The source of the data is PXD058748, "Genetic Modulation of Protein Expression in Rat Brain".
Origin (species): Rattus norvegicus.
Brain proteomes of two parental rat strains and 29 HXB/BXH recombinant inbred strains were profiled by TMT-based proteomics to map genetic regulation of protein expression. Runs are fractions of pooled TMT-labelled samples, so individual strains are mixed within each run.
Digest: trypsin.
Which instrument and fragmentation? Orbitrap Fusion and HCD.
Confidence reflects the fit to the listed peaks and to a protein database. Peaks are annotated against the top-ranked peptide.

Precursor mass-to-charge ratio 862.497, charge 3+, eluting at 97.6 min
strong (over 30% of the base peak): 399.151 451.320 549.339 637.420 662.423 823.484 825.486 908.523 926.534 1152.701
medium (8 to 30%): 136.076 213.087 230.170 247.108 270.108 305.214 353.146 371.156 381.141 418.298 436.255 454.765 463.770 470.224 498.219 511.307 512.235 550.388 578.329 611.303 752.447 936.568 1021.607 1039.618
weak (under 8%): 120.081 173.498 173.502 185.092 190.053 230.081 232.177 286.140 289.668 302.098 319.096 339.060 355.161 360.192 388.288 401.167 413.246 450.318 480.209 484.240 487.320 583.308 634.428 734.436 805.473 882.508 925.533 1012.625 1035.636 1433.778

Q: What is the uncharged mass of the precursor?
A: 2584.469 Da, from (m/z − 1.00728) × 3.

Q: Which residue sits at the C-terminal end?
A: K (lysine).

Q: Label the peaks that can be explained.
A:
- 136.08: imm(Y)
- 185.09: internal PD-CO
- 213.09: internal PD
- 270.11: internal PDG
- 286.14: internal GEV
- 302.10: internal DGE
- 305.21: whole tag
- 399.15: internal PDGE
- 401.17: internal DGEV
- 436.26: b1
- 451.32: y1
- 498.22: internal PDGEV
- 549.34: b2
- 550.39: y2
- 611.30: internal PDGEVI
- 634.43: a3
- 637.42: y3
- 662.42: b3
- 734.44: y4-H2O
- 752.45: y4
- 805.47: y5-H2O
- 823.48: y5
- 825.49: b4
- 908.52: b5-H2O
- 926.53: b5
- 936.57: y6
- 1021.61: b6-H2O
- 1035.64: y7
- 1039.62: b6
- 1152.70: b7
- 1433.78: y11

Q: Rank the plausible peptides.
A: (+304.21)-MLIYTILPDGEVIADSVK(+304.21)
Confidence: almost certain
Also possible: none

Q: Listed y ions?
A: y1, y2, y3, y4, y5, y6, y7 and y11.

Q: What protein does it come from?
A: Alpha-1-inhibitor 3 (A1i3, P14046), residues 540 to 557; it is shared, with other genes numbering 4.

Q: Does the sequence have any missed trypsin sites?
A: Zero.

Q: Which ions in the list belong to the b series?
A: b1, b2, b3, b4, b5, b6 and b7.